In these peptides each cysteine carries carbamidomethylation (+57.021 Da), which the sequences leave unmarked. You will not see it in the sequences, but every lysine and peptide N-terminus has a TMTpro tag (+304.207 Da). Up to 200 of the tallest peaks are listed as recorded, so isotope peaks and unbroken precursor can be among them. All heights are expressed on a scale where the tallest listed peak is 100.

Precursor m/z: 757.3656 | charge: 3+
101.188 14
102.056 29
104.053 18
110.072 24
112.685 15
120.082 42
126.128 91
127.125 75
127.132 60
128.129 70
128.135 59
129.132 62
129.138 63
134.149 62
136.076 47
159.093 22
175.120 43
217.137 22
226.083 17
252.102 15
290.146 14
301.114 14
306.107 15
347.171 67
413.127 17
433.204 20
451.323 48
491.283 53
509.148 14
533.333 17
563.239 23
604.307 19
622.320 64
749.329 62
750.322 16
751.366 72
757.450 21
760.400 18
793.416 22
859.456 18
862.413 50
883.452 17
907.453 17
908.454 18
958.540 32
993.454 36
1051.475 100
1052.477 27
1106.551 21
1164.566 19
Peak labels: 102.056: imm(E) | 104.053: imm(M) | 126.128: reporter | 127.125: reporter | 127.132: reporter | 128.129: reporter | 128.135: reporter | 129.132: reporter | 129.138: reporter | 134.149: reporter | 159.093: imm(W) | 175.120: y1 | 290.146: y2 | 301.114: internal-NAD | 347.171: y3 | 491.283: b2 | 563.239: y5 | 604.307: b3-H2O | 622.320: b3 | 749.329: y6 | 751.366: b4 | 862.413: y7 | 993.454: y8 | 1051.475: b7 | 1052.477: b7 M+1 | 1106.551: y9 | 1164.566: b8
Top candidate: GEMENADLIMLWTDGDR
Match probability: 99%
Monoisotopic mass: 2269.0680 Da
Precursor mass error: +3.1 ppm
Explained intensity: 72%
Cleavages seen: 12 of 16
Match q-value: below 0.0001
Taxon: Mus musculus
Precursor neutral mass: 2269.075 Da
Order taken from the database: G1-E2, N5-D7, T13-D14

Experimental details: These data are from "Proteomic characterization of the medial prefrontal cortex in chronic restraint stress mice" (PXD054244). The sample under study is from Mus musculus. The sample: material: medial prefrontal cortex. The enzyme used for digestion was trypsin. Data were collected on Orbitrap Fusion Lumos.